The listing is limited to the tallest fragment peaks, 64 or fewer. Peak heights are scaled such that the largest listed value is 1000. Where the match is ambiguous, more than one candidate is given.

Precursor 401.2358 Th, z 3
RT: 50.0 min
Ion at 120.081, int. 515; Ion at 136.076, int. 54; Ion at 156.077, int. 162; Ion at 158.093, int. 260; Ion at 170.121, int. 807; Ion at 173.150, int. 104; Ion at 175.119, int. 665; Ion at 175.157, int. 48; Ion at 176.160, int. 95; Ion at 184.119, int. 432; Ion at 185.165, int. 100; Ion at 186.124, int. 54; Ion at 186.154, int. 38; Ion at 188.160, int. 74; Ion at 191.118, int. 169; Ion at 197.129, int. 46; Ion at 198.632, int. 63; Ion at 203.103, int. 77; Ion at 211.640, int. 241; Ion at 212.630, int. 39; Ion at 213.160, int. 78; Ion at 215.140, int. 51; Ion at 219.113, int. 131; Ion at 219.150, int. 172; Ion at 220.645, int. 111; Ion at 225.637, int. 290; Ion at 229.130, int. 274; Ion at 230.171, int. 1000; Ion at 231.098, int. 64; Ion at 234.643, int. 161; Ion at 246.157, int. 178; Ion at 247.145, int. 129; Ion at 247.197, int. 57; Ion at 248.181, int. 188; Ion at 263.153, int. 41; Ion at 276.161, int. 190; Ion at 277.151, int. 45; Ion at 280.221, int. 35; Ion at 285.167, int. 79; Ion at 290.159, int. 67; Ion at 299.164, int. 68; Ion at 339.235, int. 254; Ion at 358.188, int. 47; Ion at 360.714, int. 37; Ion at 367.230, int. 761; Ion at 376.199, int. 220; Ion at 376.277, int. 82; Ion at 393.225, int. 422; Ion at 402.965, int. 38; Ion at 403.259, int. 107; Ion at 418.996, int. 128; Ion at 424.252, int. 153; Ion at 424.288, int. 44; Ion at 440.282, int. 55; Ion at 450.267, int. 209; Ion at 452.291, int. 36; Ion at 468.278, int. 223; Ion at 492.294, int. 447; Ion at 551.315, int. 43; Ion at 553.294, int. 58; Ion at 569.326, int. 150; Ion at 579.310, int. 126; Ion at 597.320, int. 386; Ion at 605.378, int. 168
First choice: (tmt)-HTEIVFAR
Confidence: secure
Modified residues: a TMT 6/10/11-plex tag on the N-terminus
Formula: C52[13C]4H89N14[15N]O14
Precursor mass error: +3.1 ppm
Explained intensity: 71%
Backbone bonds with an ion: 7 of 7
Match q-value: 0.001
Specificity: one end was not made by the enzyme
Order not shown by the fragments: none
Ion assignments:
Ion at 120.081, int. 515 immonium F; Ion at 136.076, int. 54 ?; Ion at 156.077, int. 162 ?; Ion at 158.093, int. 260 y1-NH3; Ion at 170.121, int. 807 ?; Ion at 173.150, int. 104 ?; Ion at 175.119, int. 665 y1; Ion at 175.157, int. 48 ?; Ion at 176.160, int. 95 ?; Ion at 184.119, int. 432 b1++; Ion at 185.165, int. 100 internal IV-CO; Ion at 186.124, int. 54 ?; Ion at 186.154, int. 38 ?; Ion at 188.160, int. 74 ?; Ion at 191.118, int. 169 internal FA-CO; Ion at 197.129, int. 46 ?; Ion at 198.632, int. 63 ?; Ion at 203.103, int. 77 internal TE-CO; Ion at 211.640, int. 241 ?; Ion at 212.630, int. 39 ?; Ion at 213.160, int. 78 internal IV; Ion at 215.140, int. 51 ?; Ion at 219.113, int. 131 internal FA; Ion at 219.150, int. 172 internal VF-CO; Ion at 220.645, int. 111 ?; Ion at 225.637, int. 290 b2-H2O++; Ion at 229.130, int. 274 y2-NH3; Ion at 230.171, int. 1000 whole tag; Ion at 231.098, int. 64 internal TE; Ion at 234.643, int. 161 b2++; Ion at 246.157, int. 178 y2; Ion at 247.145, int. 129 internal VF; Ion at 247.197, int. 57 ?; Ion at 248.181, int. 188 ?; Ion at 263.153, int. 41 ?; Ion at 276.161, int. 190 ?; Ion at 277.151, int. 45 ?; Ion at 280.221, int. 35 ?; Ion at 285.167, int. 79 ?; Ion at 290.159, int. 67 b3-H2O++; Ion at 299.164, int. 68 b3++; Ion at 339.235, int. 254 a1; Ion at 358.188, int. 47 ?; Ion at 360.714, int. 37 ?; Ion at 367.230, int. 761 b1; Ion at 376.199, int. 220 y3-NH3; Ion at 376.277, int. 82 ?; Ion at 393.225, int. 422 y3; Ion at 402.965, int. 38 ?; Ion at 403.259, int. 107 ?; Ion at 418.996, int. 128 ?; Ion at 424.252, int. 153 ?; Ion at 424.288, int. 44 ?; Ion at 440.282, int. 55 a2; Ion at 450.267, int. 209 b2-H2O; Ion at 452.291, int. 36 ?; Ion at 468.278, int. 223 b2; Ion at 492.294, int. 447 y4; Ion at 551.315, int. 43 ?; Ion at 553.294, int. 58 ?; Ion at 569.326, int. 150 a3; Ion at 579.310, int. 126 b3-H2O; Ion at 597.320, int. 386 b3; Ion at 605.378, int. 168 y5

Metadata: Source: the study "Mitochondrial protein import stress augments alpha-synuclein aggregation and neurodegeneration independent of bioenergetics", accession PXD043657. The origin of the sample is Mus musculus. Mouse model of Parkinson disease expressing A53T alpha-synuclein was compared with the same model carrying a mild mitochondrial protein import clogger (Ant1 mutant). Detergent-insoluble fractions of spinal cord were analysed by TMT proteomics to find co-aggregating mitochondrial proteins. The sample: material: spinal cord, Triton X-100 insoluble fraction; extract: 0.5% Triton X-100 insoluble fraction. The sample was digested using trypsin. Acquisition was done on Orbitrap Fusion Lumos.